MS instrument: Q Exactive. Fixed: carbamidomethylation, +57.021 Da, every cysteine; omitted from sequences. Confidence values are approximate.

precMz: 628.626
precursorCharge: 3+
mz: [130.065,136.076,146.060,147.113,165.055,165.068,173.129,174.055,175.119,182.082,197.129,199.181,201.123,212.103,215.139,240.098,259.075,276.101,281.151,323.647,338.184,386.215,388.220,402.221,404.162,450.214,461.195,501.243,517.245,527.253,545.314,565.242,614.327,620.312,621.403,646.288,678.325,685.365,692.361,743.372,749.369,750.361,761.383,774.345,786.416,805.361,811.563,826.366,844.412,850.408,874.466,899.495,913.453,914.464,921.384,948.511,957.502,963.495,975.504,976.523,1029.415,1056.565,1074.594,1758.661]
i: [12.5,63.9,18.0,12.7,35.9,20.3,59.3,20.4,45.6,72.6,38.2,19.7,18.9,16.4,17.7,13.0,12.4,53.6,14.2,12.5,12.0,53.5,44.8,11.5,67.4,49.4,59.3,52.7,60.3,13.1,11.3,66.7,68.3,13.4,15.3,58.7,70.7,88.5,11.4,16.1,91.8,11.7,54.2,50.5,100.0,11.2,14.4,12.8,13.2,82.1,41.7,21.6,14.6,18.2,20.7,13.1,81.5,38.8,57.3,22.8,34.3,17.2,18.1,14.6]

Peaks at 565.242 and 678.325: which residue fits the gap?
Measured gap 113.083 versus residue mass 113.084: a match to leucine or isoleucine (L/I).

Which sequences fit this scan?
#1 M[Oxidation]QQLEQM[Oxidation]LTALDQM[Oxidation]R (0.99)

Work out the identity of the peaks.
175.119: y1
450.214: y3
565.242: y4
678.325: y5
749.369: y6
850.408: y7
963.495: y8
276.101: b2
404.162: b3
517.245: b4
646.288: b5
774.345: b6
921.384: b7
386.215: y3-64
501.243: y4-64
614.327: y5-64
685.365: y6-64
786.416: y7-64
899.495: y8-64
212.103: b2-64
259.075: b2-17
750.361: y6 isotope

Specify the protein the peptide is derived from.
Signal transducer and activator of transcription 3 (STAT3, P40763), residues 200 to 214.

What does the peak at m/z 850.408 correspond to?
You are looking at y7 at m/z 850.408, which corresponds to the last 7 residues (TALDQMR), charge 1+.

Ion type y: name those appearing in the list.
y1, y3, y4, y5, y6, y7 and y8.

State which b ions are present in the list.
b2, b3, b4, b5, b6 and b7.